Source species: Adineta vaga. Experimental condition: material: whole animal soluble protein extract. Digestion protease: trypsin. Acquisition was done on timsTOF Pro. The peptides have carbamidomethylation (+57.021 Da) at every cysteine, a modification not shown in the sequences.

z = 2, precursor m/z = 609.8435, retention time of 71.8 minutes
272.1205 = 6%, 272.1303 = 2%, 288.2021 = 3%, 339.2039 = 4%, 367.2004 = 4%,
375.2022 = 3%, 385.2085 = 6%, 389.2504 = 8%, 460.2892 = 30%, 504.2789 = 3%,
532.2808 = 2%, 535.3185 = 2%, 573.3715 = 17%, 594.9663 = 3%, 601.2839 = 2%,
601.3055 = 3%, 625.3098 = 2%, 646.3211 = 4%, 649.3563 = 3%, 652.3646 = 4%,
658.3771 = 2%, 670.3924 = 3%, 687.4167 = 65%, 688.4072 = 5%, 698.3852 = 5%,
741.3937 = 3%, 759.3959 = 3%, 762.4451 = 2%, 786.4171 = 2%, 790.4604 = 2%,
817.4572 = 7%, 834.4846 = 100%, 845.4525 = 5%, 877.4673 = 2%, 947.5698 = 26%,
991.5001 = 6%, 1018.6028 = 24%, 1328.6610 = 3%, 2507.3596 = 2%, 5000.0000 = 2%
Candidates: {"EAALFNLATLR": "99%"}
Modified residues: none | Elemental formula: C55H91N15O16 | Explained intensity: 83% | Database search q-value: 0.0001 | Neutral mass: 1217.672 Da | Residues whose order the peaks leave open: E1-A2, L10-R11
Peak annotations: 834.4846 [y7+] | 687.4167 [y6+] | 460.2892 [y4+] | 947.5698 [y8+] | 1018.6028 [y9+] | 573.3715 [y5+] | 389.2504 [y3+] | 817.4572 [y7-NH3+] | 385.2085 [b4+] | 272.1205 [b3+] | 367.2004 [b4-H2O+] | 646.3211 [b6+] | 670.3924 [y6-NH3+] | 741.3937 [b7-H2O+] | 375.2022 [LFN internal] | 288.2021 [y2+] | 504.2789 [a5+] | 759.3959 [b7+] | 532.2808 [b5+]